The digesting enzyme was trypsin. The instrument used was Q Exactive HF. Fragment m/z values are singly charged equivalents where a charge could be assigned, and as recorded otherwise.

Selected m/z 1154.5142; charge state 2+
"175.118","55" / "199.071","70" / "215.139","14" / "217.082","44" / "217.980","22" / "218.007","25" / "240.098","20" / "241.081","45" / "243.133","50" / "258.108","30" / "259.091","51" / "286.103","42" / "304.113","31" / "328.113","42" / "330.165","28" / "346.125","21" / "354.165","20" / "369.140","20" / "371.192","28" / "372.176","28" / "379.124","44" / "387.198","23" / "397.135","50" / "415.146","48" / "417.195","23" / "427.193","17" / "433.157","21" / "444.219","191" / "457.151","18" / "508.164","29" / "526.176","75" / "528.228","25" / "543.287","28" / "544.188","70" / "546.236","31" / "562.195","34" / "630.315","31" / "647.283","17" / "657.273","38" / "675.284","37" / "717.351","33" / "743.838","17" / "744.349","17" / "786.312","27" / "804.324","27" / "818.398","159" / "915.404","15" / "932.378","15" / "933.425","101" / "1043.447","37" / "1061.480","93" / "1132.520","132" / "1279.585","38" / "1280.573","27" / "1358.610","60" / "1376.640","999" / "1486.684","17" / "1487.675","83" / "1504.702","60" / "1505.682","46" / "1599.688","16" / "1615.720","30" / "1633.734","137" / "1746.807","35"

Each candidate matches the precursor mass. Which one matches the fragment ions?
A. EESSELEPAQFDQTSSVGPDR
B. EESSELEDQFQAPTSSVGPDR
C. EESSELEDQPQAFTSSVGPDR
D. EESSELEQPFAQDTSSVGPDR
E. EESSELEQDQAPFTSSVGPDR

Answer: D
Series b and y, matched ions: 17 for A, 16 for B, 16 for C, 22 for D and 18 for E.

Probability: 99%
What each peak is: 175.118 is y1, 387.198 is y3, 444.219 is y4, 543.287 is y5, 630.315 is y6, 717.351 is y7, 818.398 is y8, 933.425 is y9, 1061.480 is y10, 1132.520 is y11, 1279.585 is y12, 1376.640 is y13, 1504.702 is y14, 1633.734 is y15, 1746.807 is y16, 259.091 is b2, 346.125 is b3, 433.157 is b4, 562.195 is b5, 675.284 is b6, 804.324 is b7, 932.378 is b8, 427.193 is y4-NH3, 915.404 is y9-H2O, 1358.610 is y13-H2O, 1486.684 is y14-H2O, 1487.675 is y14-NH3, 743.838 is y14-H2O++, 744.349 is y14-NH3++, 1615.720 is y15-H2O, 241.081 is b2-H2O, 328.113 is b3-H2O, 415.146 is b4-H2O, 544.188 is b5-H2O, 657.273 is b6-H2O, 786.312 is b7-H2O, 647.283 is a6, 199.071 is internal-ES-H2O, 215.139 is internal-EL-CO, 217.082 is internal-ES, 240.098 is internal-EQ-H2O, 243.133 is internal-EL, 258.108 is internal-EQ, 286.103 is internal-ESS-H2O, 304.113 is internal-ESS, 330.165 is internal-SEL, 354.165 is internal-ELE-H2O, 371.192 is internal-LEQ, 372.176 is internal-ELE, 417.195 is internal-SSEL